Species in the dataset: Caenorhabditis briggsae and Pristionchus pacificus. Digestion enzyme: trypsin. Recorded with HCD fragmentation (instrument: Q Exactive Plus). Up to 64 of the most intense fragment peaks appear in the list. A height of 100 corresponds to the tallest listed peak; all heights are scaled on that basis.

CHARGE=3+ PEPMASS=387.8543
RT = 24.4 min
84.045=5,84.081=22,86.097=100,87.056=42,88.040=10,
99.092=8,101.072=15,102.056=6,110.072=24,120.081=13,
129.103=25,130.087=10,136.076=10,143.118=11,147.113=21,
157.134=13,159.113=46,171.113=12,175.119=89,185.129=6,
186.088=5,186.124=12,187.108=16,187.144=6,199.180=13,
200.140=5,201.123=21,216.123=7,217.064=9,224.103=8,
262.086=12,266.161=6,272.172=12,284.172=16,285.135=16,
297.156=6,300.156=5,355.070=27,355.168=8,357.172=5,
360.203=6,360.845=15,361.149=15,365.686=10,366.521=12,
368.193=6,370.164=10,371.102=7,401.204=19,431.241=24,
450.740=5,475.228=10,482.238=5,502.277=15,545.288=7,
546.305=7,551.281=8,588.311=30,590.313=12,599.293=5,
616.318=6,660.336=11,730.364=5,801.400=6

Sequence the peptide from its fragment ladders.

At charge 3+, a precursor m/z of 387.8543 gives a neutral mass of 1160.541 Da.

Stepping through the y ions from the C-terminus, beginning from water plus a proton (19.018):
y1 147.113: +128.095 = K
y2 284.172: +137.059 = H
y3 431.241: +147.069 = F
y4 502.277: +71.036 = A
y5 616.318: +114.041 = N
y6 730.364: +114.046 = N
y7 801.400: +71.036 = A
From the final y ion to the full peptide (MH+): 360.15 = residues not identified by this step

These steps get as far as <360.15>ANNAFHK, leaving the gaps open.

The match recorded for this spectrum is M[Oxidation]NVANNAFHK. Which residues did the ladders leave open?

- M[Oxidation]NV: calculated 360.147, observed 360.15
Whole peptide: calculated 1160.540 Da, measured 1160.541.

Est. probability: 99%
Marked peaks:
Imm-N 87.056
y1-H2O 129.103
y3 431.241
Imm-H 110.072
Imm-K-NH3 84.081
y1 147.113
y7(2+) 401.204
y2 284.172
y4 502.277
Imm-F 120.081
p-CH4SO(3+) 366.521
b2 262.086
y1-NH3 130.087
y6(2+) 365.686
y3(2+) 216.123
y5 616.318
b3-CH4SO 297.156
b4-CH4SO 368.193
y2-H2O 266.161
y7 801.400
y6-NH3(2+) 357.172
y6 730.364
y8(2+) 450.740
b5-CH4SO 482.238
y5-NH3 599.293